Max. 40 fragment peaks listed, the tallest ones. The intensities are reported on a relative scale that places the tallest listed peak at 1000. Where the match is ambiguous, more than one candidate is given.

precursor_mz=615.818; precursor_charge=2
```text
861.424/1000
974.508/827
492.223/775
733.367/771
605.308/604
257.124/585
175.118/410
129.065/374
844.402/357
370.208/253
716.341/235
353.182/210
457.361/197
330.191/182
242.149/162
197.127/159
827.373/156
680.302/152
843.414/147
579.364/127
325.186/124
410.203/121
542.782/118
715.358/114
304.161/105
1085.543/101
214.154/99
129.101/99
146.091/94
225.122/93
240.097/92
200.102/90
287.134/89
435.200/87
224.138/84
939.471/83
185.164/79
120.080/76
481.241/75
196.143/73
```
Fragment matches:
y1: 175.118
y2: 304.161
y3: 435.200
y4: 492.223
y5: 605.308
y6: 733.367
y7: 861.424
y8: 974.508
b2: 129.065
b3: 257.124
b4: 370.208
y2-NH3: 287.134
y6-H2O: 715.358
y6-NH3: 716.341
y7-H2O: 843.414
y7-NH3: 844.402
y9-NH3: 1085.543
y9-H2O++: 542.782
b3-NH3: 240.097
b4-NH3: 353.182
b5-NH3: 481.241
int AQ: 200.102
int QL-CO: 214.154
int QL: 242.149
Best candidate: GAQLQQLGMER
Match probability: 99%
Elemental formula: C50H87N17O17S
Matched intensity: 80%
Cleavages seen: 9 of 10
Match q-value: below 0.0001
Taxon: Mycobacterium tuberculosis
Measured neutral mass: 1229.621 Da
Stretches of unproven order: G1-A2

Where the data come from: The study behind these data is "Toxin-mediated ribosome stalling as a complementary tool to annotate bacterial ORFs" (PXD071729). The biological source of the sample is Mycobacterium tuberculosis H37Rv. Proteins were proteolysed with trypsin. What were the spectra measured on? Orbitrap Eclipse.